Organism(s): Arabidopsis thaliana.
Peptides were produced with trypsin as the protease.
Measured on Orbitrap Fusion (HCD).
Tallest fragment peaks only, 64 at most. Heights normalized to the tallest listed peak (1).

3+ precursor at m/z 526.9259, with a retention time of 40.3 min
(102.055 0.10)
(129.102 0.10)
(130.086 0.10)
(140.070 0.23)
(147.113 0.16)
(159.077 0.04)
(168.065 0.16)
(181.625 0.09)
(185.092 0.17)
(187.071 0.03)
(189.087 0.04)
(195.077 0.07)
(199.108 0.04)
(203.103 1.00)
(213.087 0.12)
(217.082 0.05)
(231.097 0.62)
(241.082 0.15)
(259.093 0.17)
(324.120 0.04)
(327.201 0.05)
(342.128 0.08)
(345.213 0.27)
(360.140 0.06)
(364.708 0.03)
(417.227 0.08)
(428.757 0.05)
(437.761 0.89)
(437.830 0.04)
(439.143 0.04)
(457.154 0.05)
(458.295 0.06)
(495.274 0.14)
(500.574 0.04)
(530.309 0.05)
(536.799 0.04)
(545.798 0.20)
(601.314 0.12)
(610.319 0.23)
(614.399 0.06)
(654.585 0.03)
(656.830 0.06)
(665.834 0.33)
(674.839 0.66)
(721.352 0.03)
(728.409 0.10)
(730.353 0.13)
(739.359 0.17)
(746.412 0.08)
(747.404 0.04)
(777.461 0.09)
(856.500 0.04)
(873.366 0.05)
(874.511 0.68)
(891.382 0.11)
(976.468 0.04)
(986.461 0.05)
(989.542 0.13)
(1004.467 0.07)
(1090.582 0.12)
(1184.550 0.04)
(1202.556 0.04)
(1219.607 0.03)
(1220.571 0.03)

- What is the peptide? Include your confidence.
  TEEETDPYRIPTK
Probability correct: 0.99

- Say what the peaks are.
  102.06 -> immonium E | 129.10 -> y1-18 | 130.09 -> y1-17 | 147.11 -> y1 | 189.09 -> int(TD-28) | 199.11 -> int(PT) | 203.10 -> a2 | 213.09 -> b2-18 | 217.08 -> int(TD) | 231.10 -> b2 | 241.08 -> int(EE-18) | 259.09 -> int(EE) | 327.20 -> y3-18 | 342.13 -> b3-18 | 345.21 -> y3 | 360.14 -> b3 | 417.23 -> int(PYR) | 428.76 -> y7-18^2 | 437.76 -> y7^2 | 458.30 -> y4 | 495.27 -> y8^2 | 530.31 -> int(PYRI) | 545.80 -> y9^2 | 601.31 -> y10-18^2 | 610.32 -> y10^2 | 614.40 -> y5 | 665.83 -> y11-18^2 | 674.84 -> y11^2 | 728.41 -> int(PYRIPT) | 730.35 -> y12-18^2 | 739.36 -> y12^2 | 777.46 -> y6 | 856.50 -> y7-18 | 874.51 -> y7 | 989.54 -> y8 | 1090.58 -> y9

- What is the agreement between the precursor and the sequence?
  The error is -0.9 ppm, given a calculated m/z of 526.9264.

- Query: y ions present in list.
  y1, y3, y4, y5, y6, y7, y8, y9, y10, y11 and y12.